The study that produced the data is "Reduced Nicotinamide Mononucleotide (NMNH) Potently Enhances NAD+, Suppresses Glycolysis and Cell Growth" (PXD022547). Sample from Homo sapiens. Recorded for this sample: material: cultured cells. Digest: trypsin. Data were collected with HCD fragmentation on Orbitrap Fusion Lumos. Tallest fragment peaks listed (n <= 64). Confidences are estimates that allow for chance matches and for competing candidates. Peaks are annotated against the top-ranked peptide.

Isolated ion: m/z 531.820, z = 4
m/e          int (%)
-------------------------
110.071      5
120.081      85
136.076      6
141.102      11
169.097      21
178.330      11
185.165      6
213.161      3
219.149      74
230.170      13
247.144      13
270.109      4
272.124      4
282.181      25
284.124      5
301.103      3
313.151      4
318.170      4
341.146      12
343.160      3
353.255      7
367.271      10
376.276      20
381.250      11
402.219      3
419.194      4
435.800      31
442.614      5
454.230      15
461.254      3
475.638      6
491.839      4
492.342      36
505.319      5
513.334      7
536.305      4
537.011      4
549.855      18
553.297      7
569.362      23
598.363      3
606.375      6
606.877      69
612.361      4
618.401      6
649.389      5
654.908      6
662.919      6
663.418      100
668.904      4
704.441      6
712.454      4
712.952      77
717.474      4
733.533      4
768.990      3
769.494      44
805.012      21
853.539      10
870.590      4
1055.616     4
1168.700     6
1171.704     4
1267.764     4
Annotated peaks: y1 at 376.276; y2 at 733.533; y2^2 at 367.271; y3 at 870.590; y3^2 at 435.800; y4^2 at 492.342; y5^2 at 549.855; y6^2 at 606.877; y7^2 at 663.418; y7^3 at 442.614; y8^2 at 712.952; y8^3 at 475.638; y9^2 at 769.494; y9^3 at 513.334; y10^2 at 805.012; y10^3 at 537.011; y11^2 at 853.539; y11^3 at 569.362; b2 at 247.144; b4 at 419.194; y6-17^2 at 598.363; y7-17^2 at 654.908; y8-17^2 at 704.441; a2 at 219.149; PA-28 internal at 141.102; PA internal at 169.097; LV-28 internal at 185.165; LV internal at 213.161; GDP internal at 270.109; VGD internal at 272.124; PAL internal at 282.181; DPA internal at 284.124; GDPA internal at 341.146; LND internal at 343.160; PALV internal at 381.250; Imm-H at 110.071; Imm-F at 120.081; whole tag at 230.170
Proposed sequence: FVGDPALVLNDIHK(+229.16)K(+229.16)
Match probability: 99%
PTMs: a TMT 6/10/11-plex tag on K14 and a TMT 6/10/11-plex tag on K15 | Elemental formula: C93[13C]8H164N22[15N]2O25 | Theoretical neutral mass: 2123.2509 Da | Bonds covered: 12 of 14 | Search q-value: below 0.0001 | Organism: Homo sapiens | Measured neutral mass: 2123.251 Da